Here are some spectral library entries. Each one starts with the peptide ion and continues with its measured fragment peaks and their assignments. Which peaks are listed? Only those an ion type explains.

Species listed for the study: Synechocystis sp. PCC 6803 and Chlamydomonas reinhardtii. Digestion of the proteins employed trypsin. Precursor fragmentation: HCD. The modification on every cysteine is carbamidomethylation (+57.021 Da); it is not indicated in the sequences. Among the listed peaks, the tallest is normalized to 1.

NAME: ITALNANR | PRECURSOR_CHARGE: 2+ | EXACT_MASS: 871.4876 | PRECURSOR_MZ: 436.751
|ProductMz|intensity|annotation|
|---:|---:|---:|
|187.144|0.21|a2|
|197.128|0.33|b2-H2O|
|215.139|0.23|b2|
|268.166|0.15|b3-H2O|
|474.241|0.32|y4|
|587.325|0.42|y5|
|658.362|1.00|y6|
|759.409|0.96|y7|
Confidence: 99%

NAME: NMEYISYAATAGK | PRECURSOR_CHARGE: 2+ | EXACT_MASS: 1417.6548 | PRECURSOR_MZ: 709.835
|ProductMz|intensity|annotation|
|---:|---:|---:|
|129.102|0.11|y1-H2O|
|136.076|0.17|imm Y|
|147.113|0.06|y1|
|204.134|0.16|y2|
|218.096|0.74|a2|
|229.064|0.24|b2-NH3|
|246.090|1.00|b2|
|261.090|0.11|int. ME|
|265.118|0.07|int. EY-CO|
|275.171|0.21|y3|
|293.113|0.07|int. EY|
|322.139|0.10|int. SYA|
|357.122|0.06|b3-H2O|
|358.106|0.19|b3-NH3|
|375.133|0.74|b3|
|376.218|0.36|y4|
|393.176|0.07|int. SYAA|
|424.153|0.07|int. MEY|
|447.255|0.30|y5|
|518.293|0.25|y6|
|538.193|0.11|b4|
|681.354|0.24|y7|
|768.386|0.94|y8|
|881.471|0.52|y9|
|1044.532|0.52|y10|
|1173.576|0.40|y11|
Confidence: 99%

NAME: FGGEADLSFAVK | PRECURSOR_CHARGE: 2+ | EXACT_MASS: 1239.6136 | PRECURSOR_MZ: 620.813
|ProductMz|intensity|annotation|
|---:|---:|---:|
|120.081|1.00|imm F|
|130.087|0.04|y1-NH3|
|147.112|0.09|y1|
|159.076|0.05|int. GE-CO|
|177.102|0.13|a2|
|187.071|0.07|int. GE|
|205.097|0.17|b2|
|244.093|0.04|int. GGE|
|262.118|0.12|b3|
|317.217|0.09|y3|
|464.285|0.08|y4|
|551.317|0.12|y5|
|664.398|0.13|y6|
|779.428|0.14|y7|
|850.466|0.24|y8|
|979.504|0.05|y9|
|1036.526|0.16|y10|
|1093.545|0.26|y11|
Confidence: 99%

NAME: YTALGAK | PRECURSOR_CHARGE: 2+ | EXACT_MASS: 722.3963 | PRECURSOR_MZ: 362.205
|ProductMz|intensity|annotation|
|---:|---:|---:|
|129.102|0.05|y1-H2O|
|130.086|0.03|y1-NH3|
|136.075|1.00|imm Y|
|147.113|0.09|y1|
|157.133|0.05|int. AL-CO|
|185.128|0.03|int. AL|
|218.149|0.06|y2|
|237.123|0.19|a2|
|242.149|0.06|int. ALG|
|247.107|0.04|b2-H2O|
|265.118|0.06|b2|
|275.171|0.22|y3|
|318.144|0.03|b3-H2O|
|388.254|0.11|y4|
|459.292|0.29|y5|
|560.339|0.35|y6|
Confidence: 99%